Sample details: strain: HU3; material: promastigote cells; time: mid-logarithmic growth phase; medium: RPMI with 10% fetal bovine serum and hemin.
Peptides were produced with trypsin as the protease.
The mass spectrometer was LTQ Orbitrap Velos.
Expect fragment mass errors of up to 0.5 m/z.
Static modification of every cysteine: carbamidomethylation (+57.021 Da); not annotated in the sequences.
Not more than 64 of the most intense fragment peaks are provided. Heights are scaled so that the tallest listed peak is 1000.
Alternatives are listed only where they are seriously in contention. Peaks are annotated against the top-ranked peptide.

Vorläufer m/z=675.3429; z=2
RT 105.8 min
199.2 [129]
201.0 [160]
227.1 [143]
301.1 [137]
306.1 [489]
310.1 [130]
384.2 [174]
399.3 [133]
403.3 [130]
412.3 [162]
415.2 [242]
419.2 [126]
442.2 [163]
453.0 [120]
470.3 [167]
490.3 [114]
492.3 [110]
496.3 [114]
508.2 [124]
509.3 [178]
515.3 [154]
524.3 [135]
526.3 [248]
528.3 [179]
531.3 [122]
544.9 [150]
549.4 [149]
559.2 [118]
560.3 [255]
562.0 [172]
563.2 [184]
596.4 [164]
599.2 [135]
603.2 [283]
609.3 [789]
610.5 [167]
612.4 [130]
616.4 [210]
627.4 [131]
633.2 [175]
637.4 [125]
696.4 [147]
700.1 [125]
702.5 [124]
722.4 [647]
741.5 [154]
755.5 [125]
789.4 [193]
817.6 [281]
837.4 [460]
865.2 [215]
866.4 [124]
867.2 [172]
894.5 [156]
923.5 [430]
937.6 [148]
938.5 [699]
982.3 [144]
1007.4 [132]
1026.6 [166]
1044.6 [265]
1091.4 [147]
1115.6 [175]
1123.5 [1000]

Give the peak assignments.
306.1 = y2 +MR, 508.2 = y4 +SD, 609.3 = y5 +T, 722.4 = y6 +I, 837.4 = y7 +D, 419.2 = y7^2, 938.5 = y8 +T, 1123.5 = y10 +GQ, 227.1 = b2 +LL, 412.3 = b4 +GQ, 741.5 = b7 +TDI, 1044.6 = b10 +TSD, 490.3 = y4-H2O, 496.3 = b5-NH3, 1026.6 = b10-H2O, 199.2 = a2, 384.2 = a4, 610.5 = y5 13C

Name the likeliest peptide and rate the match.
LLGQTDITSDMR
ID confidence: 99%

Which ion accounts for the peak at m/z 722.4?
mz=722.4; ion=y6; description=the last 6 residues (ITSDMR), charge 1+

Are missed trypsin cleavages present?
No site was missed.

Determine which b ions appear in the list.
b2, b4, b7 and b10.